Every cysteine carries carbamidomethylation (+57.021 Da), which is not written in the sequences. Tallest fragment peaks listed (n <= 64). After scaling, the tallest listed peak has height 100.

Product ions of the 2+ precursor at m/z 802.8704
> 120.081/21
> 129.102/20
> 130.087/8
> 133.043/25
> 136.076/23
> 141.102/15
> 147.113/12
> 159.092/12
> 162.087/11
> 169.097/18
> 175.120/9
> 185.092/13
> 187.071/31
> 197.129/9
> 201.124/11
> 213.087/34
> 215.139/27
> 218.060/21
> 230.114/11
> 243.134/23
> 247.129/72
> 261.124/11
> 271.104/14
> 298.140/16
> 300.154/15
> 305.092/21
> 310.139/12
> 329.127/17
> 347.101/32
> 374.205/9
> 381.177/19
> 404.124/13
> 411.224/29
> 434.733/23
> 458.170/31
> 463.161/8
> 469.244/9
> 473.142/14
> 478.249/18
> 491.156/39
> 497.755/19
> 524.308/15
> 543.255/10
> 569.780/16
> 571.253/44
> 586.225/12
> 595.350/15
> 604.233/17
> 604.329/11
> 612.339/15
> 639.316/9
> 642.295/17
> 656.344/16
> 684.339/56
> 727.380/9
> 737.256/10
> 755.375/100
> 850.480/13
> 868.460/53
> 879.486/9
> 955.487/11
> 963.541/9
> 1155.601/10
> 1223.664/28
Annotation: y2 +LD 247.129, b3 +CPA 329.127, b4 +E 458.170, b5 +L 571.253, b6 +I 684.339, b7 +A 755.375, b8 +I 868.460, b9 +S 955.487, a1 133.043, a5 543.255, a6 656.344, a7 727.380, int PAE 298.140, int GEL 300.154, int SGC 305.092, int CGE 347.101, int GCGE 404.124, int PAEL 411.224, int PAELI 524.308
Possible sequences:
- CPAELIAISGCGELD (99%)
Monoisotopic mass: 1603.7222 Da | Share of listed intensity explained: 45% | Bonds covered: 8 of 14 | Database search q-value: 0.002 | From protein: Cellulase (PSYICH_LOCUS4951, A0A9P0GBD6) | Position in protein: 229-243 | Observed mass: 1603.726 Da | Stretches of unproven order: C1-A3, G10-E13, L14-D15

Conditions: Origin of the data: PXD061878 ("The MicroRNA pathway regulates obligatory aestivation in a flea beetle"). Sample origin: Psylliodes chrysocephalus. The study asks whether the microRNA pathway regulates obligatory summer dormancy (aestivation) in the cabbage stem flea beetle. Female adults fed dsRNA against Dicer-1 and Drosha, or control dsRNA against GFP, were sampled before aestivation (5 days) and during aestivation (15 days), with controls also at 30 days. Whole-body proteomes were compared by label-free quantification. Experimental condition: material: whole body, adult females (pool of 4). Protease for the digest: trypsin. Setup: Q Exactive, HCD.